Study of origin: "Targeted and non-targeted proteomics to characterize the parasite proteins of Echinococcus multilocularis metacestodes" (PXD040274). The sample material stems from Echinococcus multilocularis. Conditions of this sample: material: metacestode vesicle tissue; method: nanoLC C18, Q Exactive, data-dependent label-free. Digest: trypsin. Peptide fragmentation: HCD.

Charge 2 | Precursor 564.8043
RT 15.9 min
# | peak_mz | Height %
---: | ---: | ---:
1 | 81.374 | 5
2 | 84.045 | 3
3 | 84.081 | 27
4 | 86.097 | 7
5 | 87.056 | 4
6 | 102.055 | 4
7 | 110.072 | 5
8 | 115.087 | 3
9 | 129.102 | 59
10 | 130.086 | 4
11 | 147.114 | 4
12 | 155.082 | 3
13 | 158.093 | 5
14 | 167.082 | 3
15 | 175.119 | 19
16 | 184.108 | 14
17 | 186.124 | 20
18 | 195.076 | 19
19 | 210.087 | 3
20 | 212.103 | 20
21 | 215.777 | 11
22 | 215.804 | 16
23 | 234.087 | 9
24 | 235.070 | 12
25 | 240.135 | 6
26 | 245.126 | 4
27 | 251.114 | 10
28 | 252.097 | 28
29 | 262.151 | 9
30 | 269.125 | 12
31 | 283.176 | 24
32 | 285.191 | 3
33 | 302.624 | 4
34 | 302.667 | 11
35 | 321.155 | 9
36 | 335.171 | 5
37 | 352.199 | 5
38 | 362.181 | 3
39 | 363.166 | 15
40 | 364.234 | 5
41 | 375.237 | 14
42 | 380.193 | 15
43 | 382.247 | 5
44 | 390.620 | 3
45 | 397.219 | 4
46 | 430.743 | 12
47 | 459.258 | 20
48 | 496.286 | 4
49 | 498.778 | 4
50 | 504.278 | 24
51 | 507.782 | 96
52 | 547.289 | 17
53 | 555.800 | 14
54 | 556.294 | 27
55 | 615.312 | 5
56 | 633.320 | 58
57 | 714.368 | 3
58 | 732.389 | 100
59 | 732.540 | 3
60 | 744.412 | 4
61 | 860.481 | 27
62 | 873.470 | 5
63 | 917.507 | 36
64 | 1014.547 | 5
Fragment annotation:
- y1, 175.119
- y2, 262.151
- y3, 375.237
- y4, 504.278
- y5, 633.320
- y6, 732.389
- y7, 860.481
- y7²⁺, 430.743
- y8, 917.507
- y8²⁺, 459.258
- y9²⁺, 507.782
- b2, 212.103
- b3, 269.125
- b4, 397.219
- b5, 496.286
- y1-NH3, 158.093
- y2-NH3, 245.126
- y5-H2O, 615.312
- y9-H2O²⁺, 498.778
- b2-NH3, 195.076
- b3-H2O, 251.114
- b3-NH3, 252.097
- b4-NH3, 380.193
- b5-NH3²⁺, 240.135
- a1, 87.056
- a2, 184.108
- parent-H2O²⁺, 555.800
- parent-NH3²⁺, 556.294
- internal-PG, 155.082
- internal-GK, 186.124
- internal-PGK, 283.176
- internal-GKV, 285.191
- internal-PGKV, 382.247
- imm E-H2O, 84.045
- imm K-NH3, 84.081
- imm L/I, 86.097
- imm E, 102.055
Likeliest peptide: NPGKVEELSR
Match confidence: near certain, 99%
Other contenders: none
Molecular formula: C47H81N15O17; Calculated mass: 1127.5935 Da; Bond coverage: 9 of 9; From protein: glutamine--fructose-6-phosphate transaminase (isomerizing) (EmuJ_000097800, A0A087VYF2); Location: 68-77; Species: Echinococcus multilocularis; Precursor neutral mass: 1127.594 Da